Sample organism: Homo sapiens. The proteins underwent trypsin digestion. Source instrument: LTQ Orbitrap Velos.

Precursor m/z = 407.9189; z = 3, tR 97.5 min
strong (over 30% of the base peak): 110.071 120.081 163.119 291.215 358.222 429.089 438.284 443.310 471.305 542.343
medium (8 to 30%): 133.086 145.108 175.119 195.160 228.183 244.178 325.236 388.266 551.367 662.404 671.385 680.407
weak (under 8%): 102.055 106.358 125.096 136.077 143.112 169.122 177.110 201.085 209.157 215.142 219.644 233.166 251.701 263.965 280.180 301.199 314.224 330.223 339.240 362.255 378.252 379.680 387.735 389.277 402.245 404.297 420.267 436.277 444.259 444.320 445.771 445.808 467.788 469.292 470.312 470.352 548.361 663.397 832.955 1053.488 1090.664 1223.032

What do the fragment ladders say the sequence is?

Precursor m/z 407.9189, charge 3+, neutral mass 1220.735 Da.

Start at 19.018 (water plus a proton) and follow the y series from the C-terminus:
y1 291.215: +272.197 = K(+144.10)
y2 438.284: +147.069 = F
y3 551.367: +113.083 = L/I
y4 680.407: +129.040 = E
Remainder from the last y ion to MH+: 541.34 = a gap, left open

b series, N-terminal residue first, counted from a proton (1.007):
b1 244.178: +243.171 = V with the terminal +144.10
b2 358.222: +114.044 = N
b3 471.305: +113.083 = L/I
b4 542.343: +71.038 = A
b5 671.385: +129.042 = E
Remaining mass between the last b ion and MH+ - H2O: 532.35 = a gap, left open

The matched peptide is (itraq4)-VNLAELFK(itraq4), calculated mass 1220.737 Da. The steps do not tell L from I, so the letters chosen there are not shown by the ladders.

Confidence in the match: 99%
Peak assignments: imm. E (102.055), imm. F (120.081), whole tag (145.108), internal AE (201.085), y2^2+ (219.644), b1 (244.178), y1 (291.215), a2 (330.223), b2 (358.222), parent-17^3+ (402.245), y2 (438.284), a3 (443.310), b3 (471.305), b4 (542.343), y3 (551.367), y4-18 (662.404), b5 (671.385), y4 (680.407)